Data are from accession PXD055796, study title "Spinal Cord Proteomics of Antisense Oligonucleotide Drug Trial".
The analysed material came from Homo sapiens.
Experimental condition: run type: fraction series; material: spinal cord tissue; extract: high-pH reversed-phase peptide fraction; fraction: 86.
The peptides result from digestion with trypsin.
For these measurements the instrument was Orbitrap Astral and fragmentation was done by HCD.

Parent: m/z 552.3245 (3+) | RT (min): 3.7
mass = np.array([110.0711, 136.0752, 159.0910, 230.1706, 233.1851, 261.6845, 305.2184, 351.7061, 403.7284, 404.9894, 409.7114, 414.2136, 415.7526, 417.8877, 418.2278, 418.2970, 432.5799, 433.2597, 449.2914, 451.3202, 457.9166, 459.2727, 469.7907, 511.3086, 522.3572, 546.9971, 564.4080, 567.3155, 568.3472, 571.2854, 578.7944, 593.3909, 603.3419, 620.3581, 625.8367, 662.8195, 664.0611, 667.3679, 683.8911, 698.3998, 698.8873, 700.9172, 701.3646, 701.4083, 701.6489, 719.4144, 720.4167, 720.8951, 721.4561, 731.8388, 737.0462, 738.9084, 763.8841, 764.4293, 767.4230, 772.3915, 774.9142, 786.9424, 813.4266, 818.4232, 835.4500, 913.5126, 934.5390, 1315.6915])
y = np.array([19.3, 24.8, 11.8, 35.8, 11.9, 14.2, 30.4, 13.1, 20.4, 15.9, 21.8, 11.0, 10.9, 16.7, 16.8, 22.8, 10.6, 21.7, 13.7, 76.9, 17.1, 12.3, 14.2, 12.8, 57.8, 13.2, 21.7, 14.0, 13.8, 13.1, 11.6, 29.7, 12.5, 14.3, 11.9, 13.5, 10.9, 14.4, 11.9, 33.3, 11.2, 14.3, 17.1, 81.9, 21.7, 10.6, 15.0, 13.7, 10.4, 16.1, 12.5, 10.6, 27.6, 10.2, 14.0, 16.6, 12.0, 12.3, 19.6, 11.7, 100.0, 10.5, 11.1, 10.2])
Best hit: [TMTpro]-LSNTDVQAAK[TMTpro] (confident, 99%)
Precursor error: -1.8 ppm
Intensity explained: 29%
Cleavages seen: 7 of 9
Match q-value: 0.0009
Species: Homo sapiens
Neutral mass: 1653.952 Da
Specificity: one end was not made by the enzyme
Fragment ions:
m/z 451.3202: y1
m/z 522.3572: y2
m/z 261.6845: y2²⁺
m/z 593.3909: y3
m/z 721.4561: y4
m/z 418.2970: b1
m/z 720.4167: b4
m/z 835.4500: b5
m/z 459.2727: y6-H2O²⁺
m/z 567.3155: y8-NH3²⁺
m/z 818.4232: b5-NH3